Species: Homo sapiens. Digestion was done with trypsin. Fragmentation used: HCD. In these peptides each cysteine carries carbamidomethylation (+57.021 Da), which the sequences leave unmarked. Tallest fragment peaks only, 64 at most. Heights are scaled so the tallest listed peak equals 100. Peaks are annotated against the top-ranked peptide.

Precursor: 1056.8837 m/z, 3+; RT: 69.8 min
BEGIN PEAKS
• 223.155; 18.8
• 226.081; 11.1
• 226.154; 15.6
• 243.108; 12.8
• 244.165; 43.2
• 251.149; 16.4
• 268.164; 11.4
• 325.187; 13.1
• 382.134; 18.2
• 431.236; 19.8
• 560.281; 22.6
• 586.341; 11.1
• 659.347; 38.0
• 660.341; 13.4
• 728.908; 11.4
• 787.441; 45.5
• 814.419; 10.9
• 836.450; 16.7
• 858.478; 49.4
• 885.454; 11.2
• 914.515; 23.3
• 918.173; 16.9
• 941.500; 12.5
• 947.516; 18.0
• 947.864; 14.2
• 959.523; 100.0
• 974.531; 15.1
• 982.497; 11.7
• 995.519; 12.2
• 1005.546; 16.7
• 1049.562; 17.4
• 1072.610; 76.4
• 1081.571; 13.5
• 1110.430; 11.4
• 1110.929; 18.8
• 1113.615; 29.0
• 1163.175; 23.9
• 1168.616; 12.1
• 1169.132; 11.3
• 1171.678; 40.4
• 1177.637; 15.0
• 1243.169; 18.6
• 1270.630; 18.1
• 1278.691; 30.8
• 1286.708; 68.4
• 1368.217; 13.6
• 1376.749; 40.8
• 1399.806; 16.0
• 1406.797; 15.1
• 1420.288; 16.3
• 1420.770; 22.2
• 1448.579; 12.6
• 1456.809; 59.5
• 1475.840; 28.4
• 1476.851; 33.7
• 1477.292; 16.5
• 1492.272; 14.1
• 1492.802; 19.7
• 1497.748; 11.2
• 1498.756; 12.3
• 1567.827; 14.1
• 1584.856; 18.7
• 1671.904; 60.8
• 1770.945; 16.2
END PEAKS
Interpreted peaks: [(431.236, "y4"), (560.281, "y5 +E"), (659.347, "y6 +V"), (787.441, "y7 +K"), (858.478, "y8 +A"), (959.523, "y9 +T"), (1072.610, "y10 +L"), (1171.678, "y11 +V"), (586.341, "y11^2+"), (1286.708, "y12 +D"), (1399.806, "y13 +L"), (1456.809, "y14 +G"), (728.908, "y14^2+"), (1584.856, "y15 +Q"), (1671.904, "y16 +S"), (836.450, "y16^2+"), (1770.945, "y17 +V"), (1049.562, "y20^2+ +AQQ"), (1113.615, "y21^2+ +K"), (1177.637, "y22^2+ +Q"), (1243.169, "y23^2+ +M"), (1278.691, "y24^2+ +A"), (1376.749, "y26^2+ +PV"), (1492.272, "y29^2+ +GSS"), (243.108, "b3 +GQG"), (1270.630, "b13"), (1497.748, "b15 +QV"), (941.500, "y9-H2O"), (1567.827, "y15-NH3"), (1005.546, "y19-NH3^2+"), (1168.616, "y22-H2O^2+"), (1169.132, "y22-NH3^2+"), (1368.217, "y26-NH3^2+"), (226.081, "b3-NH3"), (268.164, "int PVA"), (1498.756, "b15 13C")]
Suggested sequence: GQGSSPVAMQKAQQVSQGLDVLTAKVENAAR
Confidence in the match: firm, 99%
Chemical formula: C132H226N42O46S | Monoisotopic mass: 3167.6357 Da | Share of listed intensity explained: 66% | Cleavages seen: 23 of 30 | Protein: Vinculin (VCL, P18206) | Position in protein: 342-372 | Protein's organism: Homo sapiens